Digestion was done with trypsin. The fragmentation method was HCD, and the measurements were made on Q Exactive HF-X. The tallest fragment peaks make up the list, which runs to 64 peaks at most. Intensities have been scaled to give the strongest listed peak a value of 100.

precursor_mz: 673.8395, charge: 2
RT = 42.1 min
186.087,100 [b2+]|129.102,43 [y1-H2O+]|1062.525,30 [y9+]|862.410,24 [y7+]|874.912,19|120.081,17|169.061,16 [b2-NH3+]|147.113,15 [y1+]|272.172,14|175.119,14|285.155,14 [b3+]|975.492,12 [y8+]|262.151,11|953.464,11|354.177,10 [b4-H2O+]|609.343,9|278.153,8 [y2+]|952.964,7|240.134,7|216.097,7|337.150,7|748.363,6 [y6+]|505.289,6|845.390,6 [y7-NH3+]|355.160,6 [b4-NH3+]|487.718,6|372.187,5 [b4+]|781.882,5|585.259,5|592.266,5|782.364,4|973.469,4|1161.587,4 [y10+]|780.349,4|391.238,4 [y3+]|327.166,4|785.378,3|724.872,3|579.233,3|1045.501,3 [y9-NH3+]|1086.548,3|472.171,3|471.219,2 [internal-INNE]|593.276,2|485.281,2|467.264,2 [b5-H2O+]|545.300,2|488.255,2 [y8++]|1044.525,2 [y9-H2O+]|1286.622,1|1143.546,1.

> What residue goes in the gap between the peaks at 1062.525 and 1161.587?
The gap is 99.062, which matches valine (V), residue mass 99.068.

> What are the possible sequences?
1. ANVSINNENLMK: secure

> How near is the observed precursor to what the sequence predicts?
The mass error is -1.2 ppm, as the calculated m/z is 673.8403.

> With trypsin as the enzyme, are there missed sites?
None present.

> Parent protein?
DNA-directed RNA polymerase I subunit RPA2 (Polr1b, P70700), residues 407 to 418.

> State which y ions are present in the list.
y1, y2, y3, y6, y7, y8, y9 and y10.